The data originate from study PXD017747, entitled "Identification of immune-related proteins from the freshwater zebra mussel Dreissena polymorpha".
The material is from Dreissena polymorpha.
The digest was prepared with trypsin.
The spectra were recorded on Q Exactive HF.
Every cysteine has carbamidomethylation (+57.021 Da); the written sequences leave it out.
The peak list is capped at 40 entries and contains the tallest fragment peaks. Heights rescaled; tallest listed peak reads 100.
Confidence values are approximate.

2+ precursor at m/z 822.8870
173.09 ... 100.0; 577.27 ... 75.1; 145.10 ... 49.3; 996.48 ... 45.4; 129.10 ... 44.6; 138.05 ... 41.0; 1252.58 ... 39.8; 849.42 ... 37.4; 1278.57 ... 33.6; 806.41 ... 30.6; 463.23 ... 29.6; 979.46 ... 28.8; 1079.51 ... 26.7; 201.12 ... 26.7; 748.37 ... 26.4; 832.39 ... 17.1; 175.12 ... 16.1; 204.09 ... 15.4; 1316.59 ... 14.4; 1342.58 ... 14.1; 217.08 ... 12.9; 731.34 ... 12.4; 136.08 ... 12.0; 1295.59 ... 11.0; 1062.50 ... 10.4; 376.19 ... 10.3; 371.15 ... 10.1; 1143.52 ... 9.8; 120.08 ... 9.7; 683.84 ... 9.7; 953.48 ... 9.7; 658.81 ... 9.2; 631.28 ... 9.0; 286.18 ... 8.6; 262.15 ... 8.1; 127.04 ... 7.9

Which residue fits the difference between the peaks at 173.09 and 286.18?
For a gap of 113.09, the match is leucine or isoleucine (L/I), with residue mass 113.08.

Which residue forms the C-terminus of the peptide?
Arginine, R.

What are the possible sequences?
{"TAISEM[Oxidation]FTK[Carbamyl]NSNSR": "90%"}

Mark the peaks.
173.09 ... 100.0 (b2); 577.27 ... 75.1 (y5); 145.10 ... 49.3 (a2); 996.48 ... 45.4 (y8); 129.10 ... 44.6 (unknown); 138.05 ... 41.0 (unknown); 1252.58 ... 39.8 (unknown); 849.42 ... 37.4 (y7); 1278.57 ... 33.6 (unknown); 806.41 ... 30.6 (unknown); 463.23 ... 29.6 (y4); 979.46 ... 28.8 (y8-NH3); 1079.51 ... 26.7 (unknown); 201.12 ... 26.7 (internal IS); 748.37 ... 26.4 (y6); 832.39 ... 17.1 (y7-NH3); 175.12 ... 16.1 (y1); 204.09 ... 15.4 (unknown); 1316.59 ... 14.4 (unknown); 1342.58 ... 14.1 (y11-NH3); 217.08 ... 12.9 (internal SE); 731.34 ... 12.4 (y6-NH3); 136.08 ... 12.0 (unknown); 1295.59 ... 11.0 (y11-CH4SO); 1062.50 ... 10.4 (unknown); 376.19 ... 10.3 (y3); 371.15 ... 10.1 (unknown); 1143.52 ... 9.8 (y9); 120.08 ... 9.7 (imm F); 683.84 ... 9.7 (unknown); 953.48 ... 9.7 (unknown); 658.81 ... 9.2 (unknown); 631.28 ... 9.0 (b6-H2O); 286.18 ... 8.6 (b3); 262.15 ... 8.1 (y2); 127.04 ... 7.9 (unknown)

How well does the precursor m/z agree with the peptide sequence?
m/z calculated: 822.8859. Resulting error: +1.3 ppm.

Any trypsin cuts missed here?
Missed cleavages: none.

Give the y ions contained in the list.
y1, y2, y3, y4, y5, y6, y7, y8 and y9.

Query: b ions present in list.
b2 and b3.